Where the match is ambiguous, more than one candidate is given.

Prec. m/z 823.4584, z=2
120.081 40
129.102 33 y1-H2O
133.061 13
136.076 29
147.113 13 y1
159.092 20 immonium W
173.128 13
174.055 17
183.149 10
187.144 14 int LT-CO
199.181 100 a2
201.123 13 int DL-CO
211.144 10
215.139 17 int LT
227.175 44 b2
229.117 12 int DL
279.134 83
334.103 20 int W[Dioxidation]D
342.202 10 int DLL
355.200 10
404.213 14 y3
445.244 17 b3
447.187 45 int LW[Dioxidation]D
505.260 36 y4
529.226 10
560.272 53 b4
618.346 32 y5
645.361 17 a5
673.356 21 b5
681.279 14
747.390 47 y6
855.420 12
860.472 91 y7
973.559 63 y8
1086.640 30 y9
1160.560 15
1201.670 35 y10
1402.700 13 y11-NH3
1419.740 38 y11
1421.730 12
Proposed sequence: LLW[Dioxidation]DLLLELTQEK (90%)
Chemical formula: C76H124N16O24; Theoretical neutral mass: 1644.8974 Da; Precursor mass error: +2.9 ppm; Bond coverage: 10 of 12; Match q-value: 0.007; Protein's organism: Mus musculus; Neutral mass: 1644.902 Da; Order not shown by the fragments: Q11-E12

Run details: Species sampled: Mus musculus. Experimental condition: material: brain. The peptides come from proteins digested with trypsin. MS used: Q Exactive.